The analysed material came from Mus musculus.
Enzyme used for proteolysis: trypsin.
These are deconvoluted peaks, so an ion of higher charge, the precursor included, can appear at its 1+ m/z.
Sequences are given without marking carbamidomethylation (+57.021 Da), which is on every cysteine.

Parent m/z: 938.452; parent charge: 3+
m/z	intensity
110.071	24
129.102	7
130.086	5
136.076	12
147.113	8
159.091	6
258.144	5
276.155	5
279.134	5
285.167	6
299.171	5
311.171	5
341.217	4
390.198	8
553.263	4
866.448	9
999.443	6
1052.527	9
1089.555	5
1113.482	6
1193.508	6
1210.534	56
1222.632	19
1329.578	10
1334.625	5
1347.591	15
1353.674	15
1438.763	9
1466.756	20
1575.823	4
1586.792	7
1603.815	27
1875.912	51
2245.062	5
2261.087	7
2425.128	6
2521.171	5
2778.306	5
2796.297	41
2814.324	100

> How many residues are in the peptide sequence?
It has 25 residues.

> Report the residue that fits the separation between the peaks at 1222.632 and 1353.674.
Between the peaks lies a gap of 131.042, matching methionine (M), for which the residue mass is 131.040.

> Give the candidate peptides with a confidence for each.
{"QRPGQGLEWIGMIHPNSGSTNYNEK": "firm"}

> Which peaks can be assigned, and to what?
110.071: Imm-H
129.102: y1-H2O
130.086: y1-NH3
136.076: Imm-Y
147.113: y1
159.091: Imm-W
258.144: y2-H2O
276.155: y2
285.167: b2
299.171: internal-QGL
390.198: y3
553.263: y4
866.448: b8
999.443: y9
1052.527: b9
1113.482: y10
1193.508: y11-NH3
1210.534: y11
1222.632: b11
1329.578: y12-H2O
1334.625: y24-NH3²⁺
1347.591: y12
1353.674: b12
1438.763: a13
1466.756: b13
1575.823: a14
1586.792: b14-NH3
1603.815: b14
2261.087: b21
2521.171: b23-NH3

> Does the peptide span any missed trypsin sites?
None were missed.

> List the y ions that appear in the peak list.
y1, y2, y3, y4, y9, y10, y11 and y12.

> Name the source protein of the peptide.
Immunoglobulin heavy variable 1-64 (Ighv1-64, A0A075B5X3), residues 58 to 82 (shared; other genes: 8).